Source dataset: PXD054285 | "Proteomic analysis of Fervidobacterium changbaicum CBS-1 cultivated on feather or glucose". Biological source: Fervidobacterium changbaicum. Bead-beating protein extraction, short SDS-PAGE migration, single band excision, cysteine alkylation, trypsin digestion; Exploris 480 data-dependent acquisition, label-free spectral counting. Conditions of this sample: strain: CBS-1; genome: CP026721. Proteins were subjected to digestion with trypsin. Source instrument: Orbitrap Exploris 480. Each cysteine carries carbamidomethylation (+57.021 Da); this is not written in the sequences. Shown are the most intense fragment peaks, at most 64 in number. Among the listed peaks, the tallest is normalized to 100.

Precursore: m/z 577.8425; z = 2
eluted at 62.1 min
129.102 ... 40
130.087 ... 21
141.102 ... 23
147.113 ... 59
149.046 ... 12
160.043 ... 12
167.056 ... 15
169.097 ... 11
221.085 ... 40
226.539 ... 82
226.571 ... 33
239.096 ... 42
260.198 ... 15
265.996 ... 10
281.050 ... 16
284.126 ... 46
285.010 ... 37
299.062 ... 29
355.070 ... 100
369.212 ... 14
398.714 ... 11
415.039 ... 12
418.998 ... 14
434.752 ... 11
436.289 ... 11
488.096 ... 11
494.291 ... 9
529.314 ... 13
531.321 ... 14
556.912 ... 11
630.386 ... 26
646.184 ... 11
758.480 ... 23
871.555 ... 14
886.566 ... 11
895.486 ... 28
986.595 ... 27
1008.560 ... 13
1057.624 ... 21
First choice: PADLKVGDVIK [0.99]
Chemical formula: C52H91N13O16 | Mass error: -0.2 ppm | Intensity explained: 44% | Bonds covered: 9 of 10 | Measured neutral mass: 1153.670 Da | Specificity: one end was not made by the enzyme | Residues the ladder does not order: G7-D8
Ion assignments:
- y_1, 147.113
- y_2, 260.198
- y_5, 531.321
- y_6, 630.386
- y_7, 758.480
- y_8, 871.555
- y_8^2, 436.289
- y_9, 986.595
- y_10, 1057.624
- y_10^2, 529.314
- b_2, 169.097
- b_3, 284.126
- b_8^2, 398.714
- b_9, 895.486
- b_10, 1008.560
- y_1-H2O, 129.102
- y_1-NH3, 130.087
- a_2, 141.102